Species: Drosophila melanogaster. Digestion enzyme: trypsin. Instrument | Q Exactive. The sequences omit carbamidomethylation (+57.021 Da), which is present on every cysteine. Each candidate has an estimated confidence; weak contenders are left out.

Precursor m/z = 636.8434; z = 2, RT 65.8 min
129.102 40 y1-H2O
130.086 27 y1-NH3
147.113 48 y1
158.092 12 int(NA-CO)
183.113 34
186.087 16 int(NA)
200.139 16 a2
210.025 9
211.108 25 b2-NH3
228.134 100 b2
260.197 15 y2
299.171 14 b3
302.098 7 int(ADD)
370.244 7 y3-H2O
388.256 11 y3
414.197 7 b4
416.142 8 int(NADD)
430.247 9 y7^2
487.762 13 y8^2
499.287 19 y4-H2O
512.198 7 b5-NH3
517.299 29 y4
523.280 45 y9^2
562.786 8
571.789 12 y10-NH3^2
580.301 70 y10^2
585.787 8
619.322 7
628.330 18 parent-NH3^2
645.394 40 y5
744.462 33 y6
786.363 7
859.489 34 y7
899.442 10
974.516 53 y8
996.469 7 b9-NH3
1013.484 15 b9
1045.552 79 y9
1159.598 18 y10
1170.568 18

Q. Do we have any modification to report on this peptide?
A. No, there is none to report.

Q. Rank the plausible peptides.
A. {"LNADDVKEQIK": "almost certain"}

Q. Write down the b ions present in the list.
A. b2, b3, b4 and b9.